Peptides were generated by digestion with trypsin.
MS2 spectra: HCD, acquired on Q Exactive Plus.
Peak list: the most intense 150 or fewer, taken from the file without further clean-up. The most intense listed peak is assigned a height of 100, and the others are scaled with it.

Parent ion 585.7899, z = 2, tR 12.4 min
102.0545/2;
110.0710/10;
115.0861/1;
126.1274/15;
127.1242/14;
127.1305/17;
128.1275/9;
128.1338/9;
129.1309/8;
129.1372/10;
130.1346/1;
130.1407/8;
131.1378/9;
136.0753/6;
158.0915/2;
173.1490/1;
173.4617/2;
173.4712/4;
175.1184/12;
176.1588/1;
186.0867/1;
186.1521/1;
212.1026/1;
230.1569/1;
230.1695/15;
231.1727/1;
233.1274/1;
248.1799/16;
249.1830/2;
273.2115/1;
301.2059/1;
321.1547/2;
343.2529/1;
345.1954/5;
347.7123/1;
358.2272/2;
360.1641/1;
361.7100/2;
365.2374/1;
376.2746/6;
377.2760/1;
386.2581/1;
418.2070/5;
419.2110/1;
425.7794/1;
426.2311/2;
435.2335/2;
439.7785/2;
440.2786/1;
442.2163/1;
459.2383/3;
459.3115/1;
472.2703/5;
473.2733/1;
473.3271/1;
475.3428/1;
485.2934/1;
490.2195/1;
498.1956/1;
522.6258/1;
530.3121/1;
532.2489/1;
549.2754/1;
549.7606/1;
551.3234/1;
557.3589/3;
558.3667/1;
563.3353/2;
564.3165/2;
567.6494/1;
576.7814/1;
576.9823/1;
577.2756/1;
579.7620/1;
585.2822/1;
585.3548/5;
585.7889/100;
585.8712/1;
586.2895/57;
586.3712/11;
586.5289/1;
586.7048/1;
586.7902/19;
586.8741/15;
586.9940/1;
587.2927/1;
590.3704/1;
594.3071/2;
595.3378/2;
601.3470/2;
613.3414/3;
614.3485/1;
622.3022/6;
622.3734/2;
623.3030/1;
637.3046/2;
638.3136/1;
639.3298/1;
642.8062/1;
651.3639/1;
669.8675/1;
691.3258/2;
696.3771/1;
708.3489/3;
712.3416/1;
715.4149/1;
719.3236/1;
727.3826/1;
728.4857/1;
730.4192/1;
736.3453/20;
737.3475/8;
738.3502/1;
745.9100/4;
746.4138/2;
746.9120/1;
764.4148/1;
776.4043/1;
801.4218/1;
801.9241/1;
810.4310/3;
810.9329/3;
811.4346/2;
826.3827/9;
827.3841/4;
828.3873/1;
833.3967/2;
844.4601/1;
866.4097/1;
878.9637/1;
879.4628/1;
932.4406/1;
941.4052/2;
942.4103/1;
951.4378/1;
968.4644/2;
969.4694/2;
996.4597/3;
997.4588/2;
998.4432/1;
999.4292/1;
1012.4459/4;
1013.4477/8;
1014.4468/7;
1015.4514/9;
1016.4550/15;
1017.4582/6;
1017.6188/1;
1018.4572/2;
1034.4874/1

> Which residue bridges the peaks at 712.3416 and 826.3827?
The distance between the peaks is 114.0411, which fits the residue mass of asparagine (N), 114.0429.

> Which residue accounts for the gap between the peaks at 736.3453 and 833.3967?
Gap of 97.0514 observed, consistent with residue mass 97.0528 for proline (P).

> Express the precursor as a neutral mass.
The calculation (m/z − 1.00728) × 2 returns 1169.565 Da.

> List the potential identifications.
{"(tmt)-DNYNPYR": "99%"}

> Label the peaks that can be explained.
126.1274 reporter ion
127.1242 reporter ion
127.1305 reporter ion
128.1275 reporter ion
128.1338 reporter ion
129.1309 reporter ion
129.1372 reporter ion
130.1346 reporter ion
130.1407 reporter ion
131.1378 reporter ion
136.0753 immonium Y
158.0915 y1-17
175.1184 y1
230.1695 cleaved tag
231.1727 cleaved tag M+1
321.1547 y2-17
345.1954 b1
418.2070 y3-17
419.2110 y3-17 M+1
435.2335 y3
442.2163 b2-17
459.2383 b2
532.2489 y4-17
549.2754 y4
576.7814 p-18^2+
577.2756 p-17^2+
585.7889 p^2+
586.2895 p^2+ M+1
594.3071 a3
622.3022 b3
623.3030 b3 M+1
708.3489 a4
712.3416 y5
719.3236 b4-17
736.3453 b4
737.3475 b4 M+1
738.3502 b4 M+2
826.3827 y6
827.3841 y6 M+1
828.3873 y6 M+2
833.3967 b5
968.4644 a6
969.4694 a6 M+1
996.4597 b6
997.4588 b6 M+1

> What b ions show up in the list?
b1, b2, b3, b4, b5 and b6.

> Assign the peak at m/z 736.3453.
The peak at m/z 736.3453 is the ion b4, which here means the first 4 residues (DNYN), charge 1+.

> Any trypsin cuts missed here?
No missed cleavages.